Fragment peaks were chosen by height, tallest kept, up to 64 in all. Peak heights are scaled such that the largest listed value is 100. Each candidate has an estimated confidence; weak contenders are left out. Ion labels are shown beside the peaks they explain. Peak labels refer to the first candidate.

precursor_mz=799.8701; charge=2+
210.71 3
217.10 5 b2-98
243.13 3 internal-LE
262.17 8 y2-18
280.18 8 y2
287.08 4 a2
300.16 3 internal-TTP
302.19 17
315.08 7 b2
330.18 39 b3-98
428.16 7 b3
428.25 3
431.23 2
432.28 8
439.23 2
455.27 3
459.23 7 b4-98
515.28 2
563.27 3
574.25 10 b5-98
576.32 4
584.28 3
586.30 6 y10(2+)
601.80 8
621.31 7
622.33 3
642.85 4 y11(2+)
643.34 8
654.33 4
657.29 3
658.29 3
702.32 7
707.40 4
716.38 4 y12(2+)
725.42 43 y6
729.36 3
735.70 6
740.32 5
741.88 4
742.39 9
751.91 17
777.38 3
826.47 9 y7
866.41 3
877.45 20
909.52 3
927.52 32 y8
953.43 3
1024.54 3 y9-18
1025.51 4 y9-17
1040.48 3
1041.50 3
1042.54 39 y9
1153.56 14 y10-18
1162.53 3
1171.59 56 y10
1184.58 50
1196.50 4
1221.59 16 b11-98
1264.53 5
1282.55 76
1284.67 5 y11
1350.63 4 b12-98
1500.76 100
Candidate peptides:
- S[+79.9663]FLEDTTPAR[+6.0201]DEK[+4.0251]: 0.99
Modifications: phosphorylation on S1, a heavy SILAC label on R10 and a SILAC label on K13 | Elemental formula: C58[13C]6H98[2H]4N17O28P | Precursor mass error: -0.9 ppm | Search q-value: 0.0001 | Protein: Rab-like protein 6 (RABL6, Q3YEC7) | Species: Homo sapiens | Precursor neutral mass: 1597.726 Da | Order taken from the database: P8-D11, E12-K13

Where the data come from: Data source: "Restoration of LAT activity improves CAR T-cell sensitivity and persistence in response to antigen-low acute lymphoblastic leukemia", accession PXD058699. Taxon: Homo sapiens. Enzyme used for proteolysis: trypsin. Spectra from Q Exactive HF-X. The software merged each recognised isotope cluster into one peak at charge 1.